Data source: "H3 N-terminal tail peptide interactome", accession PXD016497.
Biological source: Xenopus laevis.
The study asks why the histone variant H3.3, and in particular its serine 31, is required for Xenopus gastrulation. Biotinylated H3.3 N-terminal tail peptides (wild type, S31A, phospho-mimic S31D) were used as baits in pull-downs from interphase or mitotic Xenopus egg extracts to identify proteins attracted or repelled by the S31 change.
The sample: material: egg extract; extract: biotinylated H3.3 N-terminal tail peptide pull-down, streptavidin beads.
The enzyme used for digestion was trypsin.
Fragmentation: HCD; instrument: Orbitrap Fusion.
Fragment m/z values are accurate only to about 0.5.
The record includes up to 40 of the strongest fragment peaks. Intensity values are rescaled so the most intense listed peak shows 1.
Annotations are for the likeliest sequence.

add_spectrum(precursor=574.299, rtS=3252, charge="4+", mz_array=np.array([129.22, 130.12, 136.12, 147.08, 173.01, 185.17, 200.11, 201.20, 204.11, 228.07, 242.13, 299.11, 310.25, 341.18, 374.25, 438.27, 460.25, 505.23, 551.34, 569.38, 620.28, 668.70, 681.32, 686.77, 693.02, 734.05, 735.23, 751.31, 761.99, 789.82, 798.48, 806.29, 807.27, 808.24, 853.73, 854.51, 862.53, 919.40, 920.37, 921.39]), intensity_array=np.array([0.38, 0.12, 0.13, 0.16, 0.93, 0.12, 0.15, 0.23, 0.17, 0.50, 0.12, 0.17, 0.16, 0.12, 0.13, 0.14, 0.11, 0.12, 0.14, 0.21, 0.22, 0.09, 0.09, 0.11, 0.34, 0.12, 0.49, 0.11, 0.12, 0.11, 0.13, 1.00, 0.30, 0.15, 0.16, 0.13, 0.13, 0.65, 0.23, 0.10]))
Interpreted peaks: {"147.08": "y(1) +K", "310.25": "y(2) +Y", "438.27": "y(3) +K", "551.34": "y(4) +I", "620.28": "y(10)++", "734.05": "y(12)++ +LD", "798.48": "y(13)++ +E", "919.40": "y(15)++ +IQ", "201.20": "b(2) +SL", "681.32": "b(6)-H2O", "173.01": "a(2)", "862.53": "y(14)++ or y(7)-H2O", "136.12": "imm Y"}
Match: SLQEIQELDKDDESLIKYK - 99%
Backbone bonds with an ion: 9 of 18
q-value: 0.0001
Precursor neutral mass: 2293.167 Da
Stretches of unproven order: S1-L2, Q3-E4, I5-Q6, L8-D9, K10-L15